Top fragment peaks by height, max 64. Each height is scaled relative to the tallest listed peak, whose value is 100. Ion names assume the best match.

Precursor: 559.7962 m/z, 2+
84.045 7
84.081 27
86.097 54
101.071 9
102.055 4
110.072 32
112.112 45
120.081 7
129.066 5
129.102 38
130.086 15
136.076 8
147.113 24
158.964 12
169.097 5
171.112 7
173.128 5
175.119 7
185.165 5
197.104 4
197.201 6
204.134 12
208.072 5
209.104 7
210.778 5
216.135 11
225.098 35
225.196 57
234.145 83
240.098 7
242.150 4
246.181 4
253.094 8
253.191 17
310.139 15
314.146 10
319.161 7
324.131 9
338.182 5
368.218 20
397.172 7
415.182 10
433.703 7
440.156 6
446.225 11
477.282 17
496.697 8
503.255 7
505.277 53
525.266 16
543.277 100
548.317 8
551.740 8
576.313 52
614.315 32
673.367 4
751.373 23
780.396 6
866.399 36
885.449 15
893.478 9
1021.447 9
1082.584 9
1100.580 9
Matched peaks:
147.11 y1 +K
234.15 y2 +S
446.23 y4 +PD
543.28 y5 +P
614.32 y6 +A
751.37 y7 +H
866.40 y8 +D
433.70 y8²⁺
253.19 b2 +[Delta:H(2)C(2)]-IL
368.22 b3 +D
505.28 b4 +H
576.31 b5 +A
673.37 b6 +P
885.45 b8 +PD
129.10 y1-H2O
130.09 y1-NH3
216.14 y2-H2O
525.27 y5-H2O
112.11 a1
225.20 a2
477.28 a4
548.32 a5
169.10 internal AP
209.10 internal HA
225.10 internal DH-CO
253.09 internal DH
310.14 internal PPD
324.13 internal DHA
397.17 internal PPDS
84.08 immonium K-NH3
86.10 immonium L/I
110.07 immonium H
Plausible peptides: {"[Delta:H(2)C(2)]-ILDHAPPDSK": "likely"}
Neutral mass: 1117.578 Da

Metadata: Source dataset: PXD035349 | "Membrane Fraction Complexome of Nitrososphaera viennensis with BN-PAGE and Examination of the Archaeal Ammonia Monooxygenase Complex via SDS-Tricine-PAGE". Origin (species): Nitrososphaera viennensis EN76. Sample conditions: strain: EN76; material: membrane fraction; medium: freshwater medium with ammonium chloride and pyruvate; setting: continuous bioreactor culture; extract: n-dodecyl-beta-D-maltoside solubilised membrane proteins, gel bands. Digested with trypsin. Run on Q Exactive HF. The peak lists were processed by MaxQuant, which moves fragments of known charge to their 1+ m/z.